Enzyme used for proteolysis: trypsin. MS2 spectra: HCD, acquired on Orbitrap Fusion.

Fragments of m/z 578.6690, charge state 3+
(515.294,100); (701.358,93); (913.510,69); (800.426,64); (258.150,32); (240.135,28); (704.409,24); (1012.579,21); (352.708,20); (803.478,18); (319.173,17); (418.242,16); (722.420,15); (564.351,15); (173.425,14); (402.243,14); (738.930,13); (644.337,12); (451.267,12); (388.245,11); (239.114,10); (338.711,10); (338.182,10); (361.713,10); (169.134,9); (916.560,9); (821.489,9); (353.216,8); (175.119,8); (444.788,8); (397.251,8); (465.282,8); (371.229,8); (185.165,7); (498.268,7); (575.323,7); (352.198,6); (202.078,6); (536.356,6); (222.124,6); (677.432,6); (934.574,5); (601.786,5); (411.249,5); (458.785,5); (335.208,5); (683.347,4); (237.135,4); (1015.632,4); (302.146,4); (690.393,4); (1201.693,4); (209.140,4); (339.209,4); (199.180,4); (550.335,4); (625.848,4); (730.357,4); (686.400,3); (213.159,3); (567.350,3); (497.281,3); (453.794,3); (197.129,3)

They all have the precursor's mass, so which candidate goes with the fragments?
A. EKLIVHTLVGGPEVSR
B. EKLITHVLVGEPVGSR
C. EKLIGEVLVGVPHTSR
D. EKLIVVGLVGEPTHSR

EKLITHVLVGEPVGSR, labeled B.

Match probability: 99%
Marked peaks:
175.12  y1
319.17  y3
418.24  y4
515.29  y5
258.15  y5(2+)
644.34  y6
701.36  y7
800.43  y8
913.51  y9
1012.58  y10
575.32  y11(2+)
625.85  y12(2+)
738.93  y14(2+)
371.23  b3
722.42  b6
361.71  b6(2+)
821.49  b7
411.25  b7(2+)
934.57  b8
302.15  y3-NH3
497.28  y5-H2O
498.27  y5-NH3
683.35  y7-H2O
240.14  b2-H2O
353.22  b3-H2O
567.35  b5-H2O
704.41  b6-H2O
352.71  b6-H2O(2+)
803.48  b7-H2O
402.24  b7-H2O(2+)
916.56  b8-H2O
458.79  b8-H2O(2+)
1015.63  b9-H2O
1201.69  b11-H2O
169.13  int PV-CO
185.17  int VL-CO
197.13  int PV
209.14  int HV-CO
213.16  int VL
237.14  int HV
239.11  int TH
338.18  int THV
352.20  int ITH
451.27  int ITHV
465.28  int LITH